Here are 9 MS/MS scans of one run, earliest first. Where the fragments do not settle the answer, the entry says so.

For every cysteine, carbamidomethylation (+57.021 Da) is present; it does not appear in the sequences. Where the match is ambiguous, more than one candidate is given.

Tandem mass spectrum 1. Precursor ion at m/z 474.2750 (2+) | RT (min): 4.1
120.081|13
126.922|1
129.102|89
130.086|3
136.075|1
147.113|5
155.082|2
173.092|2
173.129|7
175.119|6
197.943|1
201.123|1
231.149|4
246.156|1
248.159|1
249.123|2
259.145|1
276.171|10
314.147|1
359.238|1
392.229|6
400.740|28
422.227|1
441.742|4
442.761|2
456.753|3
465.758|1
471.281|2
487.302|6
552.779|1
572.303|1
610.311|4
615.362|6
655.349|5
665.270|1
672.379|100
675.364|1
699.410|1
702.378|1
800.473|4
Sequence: FKGQQIAR (99%)
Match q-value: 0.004; Stretches of unproven order: none
Peak identities: {"Imm-F": 120.081, "y1+": 175.119, "y2+": 246.156, "b2-NH3+": 259.145, "b2+": 276.171, "int. GQQ": 314.147, "y3+": 359.238, "y7-NH3++": 392.229, "y7++": 400.740, "prec-NH3++": 465.758, "y4+": 487.302, "y5+": 615.362, "y6-NH3+": 655.349, "y6+": 672.379, "y7+": 800.473}

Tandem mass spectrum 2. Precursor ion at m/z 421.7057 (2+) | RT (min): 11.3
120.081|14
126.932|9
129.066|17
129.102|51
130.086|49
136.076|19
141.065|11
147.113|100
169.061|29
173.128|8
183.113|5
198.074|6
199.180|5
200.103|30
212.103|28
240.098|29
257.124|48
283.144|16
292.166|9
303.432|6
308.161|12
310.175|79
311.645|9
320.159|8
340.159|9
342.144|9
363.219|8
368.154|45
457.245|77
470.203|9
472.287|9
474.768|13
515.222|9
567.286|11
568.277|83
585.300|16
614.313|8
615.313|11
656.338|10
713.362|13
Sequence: EGAQFYK (98%)
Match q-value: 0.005; Stretches of unproven order: none
Peak identities: {"Imm-F": 120.081, "int. GA": 129.066, "y1-H2O+": 129.102, "y1-NH3+": 130.086, "Imm-Y": 136.076, "y1+": 147.113, "b2-H2O+": 169.061, "int. AQ": 200.103, "b3-H2O+": 240.098, "int. GAQ": 257.124, "y2-H2O+": 292.166, "y2+": 310.175, "y5-NH3++": 320.159, "b4-H2O+": 368.154, "y3+": 457.245, "b5-H2O+": 515.222, "y4-NH3+": 568.277, "y4+": 585.300, "y5+": 656.338, "y6+": 713.362}

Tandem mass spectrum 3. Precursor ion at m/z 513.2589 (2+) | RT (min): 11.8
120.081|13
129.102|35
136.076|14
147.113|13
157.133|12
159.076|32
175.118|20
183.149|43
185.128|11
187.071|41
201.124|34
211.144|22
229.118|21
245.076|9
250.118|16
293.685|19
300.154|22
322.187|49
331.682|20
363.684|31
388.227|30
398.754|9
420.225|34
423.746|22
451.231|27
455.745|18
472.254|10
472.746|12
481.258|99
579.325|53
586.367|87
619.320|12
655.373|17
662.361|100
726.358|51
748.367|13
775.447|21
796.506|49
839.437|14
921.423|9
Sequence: DAIM[Oxidation]KEFR (98%)
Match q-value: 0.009; Stretches of unproven order: none
Peak identities: {"Imm-F": 120.081, "a2+": 159.076, "y1+": 175.118, "b2+": 187.071, "b3+": 300.154, "y2+": 322.187, "y5-CH4SO++": 331.682, "y5++": 363.684, "y6-CH4SO++": 388.227, "y6++": 420.225, "y7-CH4SO++": 423.746, "y3+": 451.231, "y7++": 455.745, "prec-CH4SO++": 481.258, "y4+": 579.325, "y5-CH4SO+": 662.361, "y5+": 726.358, "y6-CH4SO+": 775.447, "y6+": 839.437}

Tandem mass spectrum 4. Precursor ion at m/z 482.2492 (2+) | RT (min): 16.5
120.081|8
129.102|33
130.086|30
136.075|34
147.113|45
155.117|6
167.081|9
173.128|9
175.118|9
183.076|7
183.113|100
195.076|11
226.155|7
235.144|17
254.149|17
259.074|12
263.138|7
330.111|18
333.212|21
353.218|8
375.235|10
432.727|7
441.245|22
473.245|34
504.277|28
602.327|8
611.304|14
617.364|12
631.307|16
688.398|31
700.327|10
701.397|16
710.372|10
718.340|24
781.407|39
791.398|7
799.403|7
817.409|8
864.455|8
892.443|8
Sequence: QM[Oxidation]AIELSR (95%)
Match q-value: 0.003; Stretches of unproven order: Q1-M2, L6-S7
Peak identities: {"y1+": 175.118, "b2-NH3+": 259.074, "b3-NH3+": 330.111, "y3+": 375.235, "prec-H2O++": 473.245, "y4+": 504.277, "y5+": 617.364, "y6+": 688.398}

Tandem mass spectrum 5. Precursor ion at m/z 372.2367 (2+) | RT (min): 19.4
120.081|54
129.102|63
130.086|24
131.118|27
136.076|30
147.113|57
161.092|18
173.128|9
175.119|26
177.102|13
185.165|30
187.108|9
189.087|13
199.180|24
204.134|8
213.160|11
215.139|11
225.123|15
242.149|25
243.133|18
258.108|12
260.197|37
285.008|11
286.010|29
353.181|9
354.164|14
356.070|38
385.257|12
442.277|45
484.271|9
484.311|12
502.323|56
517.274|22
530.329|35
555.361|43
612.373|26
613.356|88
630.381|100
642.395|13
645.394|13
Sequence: LAGLEIK (15%); or IAGIELK (15%); or LAGIELK (15%); or another sequence or form (55%)
These differ only by I and L, which have the same mass.
Peak identities, taking the likeliest candidate: {"y1-H2O+": 129.102, "y1-NH3+": 130.086, "y1+": 147.113, "b3+": 242.149, "y2+": 260.197, "b5+": 484.271, "y4-H2O+": 484.311, "y4+": 502.323, "y6-H2O+": 612.373, "y6-NH3+": 613.356, "y6+": 630.381}

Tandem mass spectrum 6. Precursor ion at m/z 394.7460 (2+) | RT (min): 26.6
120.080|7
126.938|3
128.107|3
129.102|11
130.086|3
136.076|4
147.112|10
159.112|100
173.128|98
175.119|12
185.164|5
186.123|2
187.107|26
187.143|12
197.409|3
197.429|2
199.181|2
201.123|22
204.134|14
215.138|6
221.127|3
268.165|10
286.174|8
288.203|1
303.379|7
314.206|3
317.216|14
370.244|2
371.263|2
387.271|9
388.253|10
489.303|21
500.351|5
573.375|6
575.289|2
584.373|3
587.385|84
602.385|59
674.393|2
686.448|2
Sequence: SVLTALGK (95%)
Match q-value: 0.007; Stretches of unproven order: S1-V2
Peak identities: {"y1-H2O+": 129.102, "y1-NH3+": 130.086, "y1+": 147.112, "a2+": 159.112, "y2-H2O+": 186.123, "b2+": 187.107, "int. LT-CO": 187.143, "y2+": 204.134, "int. LT": 215.138, "int. LTA-H2O": 268.165, "int. LTA": 286.174, "int. VLT": 314.206, "y3+": 317.216, "y4-H2O+": 370.244, "y4+": 388.253, "y5+": 489.303, "y6-H2O+": 584.373, "y6+": 602.385}

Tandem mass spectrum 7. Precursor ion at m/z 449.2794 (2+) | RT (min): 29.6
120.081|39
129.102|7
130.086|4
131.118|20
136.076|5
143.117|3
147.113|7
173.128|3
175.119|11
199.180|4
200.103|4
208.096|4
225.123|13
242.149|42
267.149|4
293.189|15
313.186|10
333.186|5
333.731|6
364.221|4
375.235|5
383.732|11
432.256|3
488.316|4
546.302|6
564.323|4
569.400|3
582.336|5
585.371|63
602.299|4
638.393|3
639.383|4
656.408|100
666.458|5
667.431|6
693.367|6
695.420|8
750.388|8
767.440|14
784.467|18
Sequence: IQAPLSIR (85%); or IQAPNVKK (10%)
Another sequence also explains some of the peaks.
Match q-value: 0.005; Stretches of unproven order: S6-I7
Peak identities, taking the likeliest candidate: {"y1+": 175.119, "int. QA": 200.103, "b2-NH3+": 225.123, "b2+": 242.149, "y5++": 293.189, "b3+": 313.186, "y3+": 375.235, "y7-H2O++": 383.732, "y4+": 488.316, "y5+": 585.371, "y6-H2O+": 638.393, "y6-NH3+": 639.383, "y6+": 656.408, "y7-NH3+": 767.440, "y7+": 784.467}

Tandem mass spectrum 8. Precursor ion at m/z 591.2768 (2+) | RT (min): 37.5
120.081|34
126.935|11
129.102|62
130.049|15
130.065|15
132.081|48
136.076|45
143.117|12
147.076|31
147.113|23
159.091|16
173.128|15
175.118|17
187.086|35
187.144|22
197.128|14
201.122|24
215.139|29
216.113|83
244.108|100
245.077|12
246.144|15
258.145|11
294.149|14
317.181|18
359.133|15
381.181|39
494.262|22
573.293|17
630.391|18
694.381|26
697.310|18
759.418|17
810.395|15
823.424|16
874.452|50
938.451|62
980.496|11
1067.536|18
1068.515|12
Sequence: GWDESLLSM[Oxidation]K (95%)
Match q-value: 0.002; Stretches of unproven order: G1-W2, S5-L6
Peak identities: {"y1-H2O+": 129.102, "y1+": 147.113, "Imm-W": 159.091, "a2+": 216.113, "b2+": 244.108, "y2+": 294.149, "y3-CH4SO+": 317.181, "b3+": 359.133, "y3+": 381.181, "y4+": 494.262, "y6+": 694.381, "y7+": 823.424, "y8-CH4SO+": 874.452, "y8+": 938.451}

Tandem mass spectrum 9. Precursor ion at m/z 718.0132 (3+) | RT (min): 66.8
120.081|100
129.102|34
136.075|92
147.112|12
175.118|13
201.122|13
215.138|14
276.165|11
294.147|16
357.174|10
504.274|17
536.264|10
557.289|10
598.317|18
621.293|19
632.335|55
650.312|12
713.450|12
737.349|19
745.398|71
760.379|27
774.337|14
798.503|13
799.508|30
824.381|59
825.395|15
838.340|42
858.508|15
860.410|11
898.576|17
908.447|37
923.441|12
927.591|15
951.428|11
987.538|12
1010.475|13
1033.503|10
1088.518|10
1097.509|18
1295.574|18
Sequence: TNEPYIAALDLIGCPM[Oxidation]ETK (85%); or another sequence or form (15%)
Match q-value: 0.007; Stretches of unproven order: T1-A8, L9-D10, G13-C14, P15-T18
Peak identities: {"y1-H2O+": 129.102, "Imm-Y": 136.075, "y1+": 147.112, "y5-CH4SO+": 557.289, "y5+": 621.293, "y7-CH4SO+": 774.337, "y7+": 838.340, "b8+": 860.410, "y8+": 951.428, "b10+": 1088.518}

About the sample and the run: Cleavage enzyme: trypsin. The data were collected using HCD fragmentation.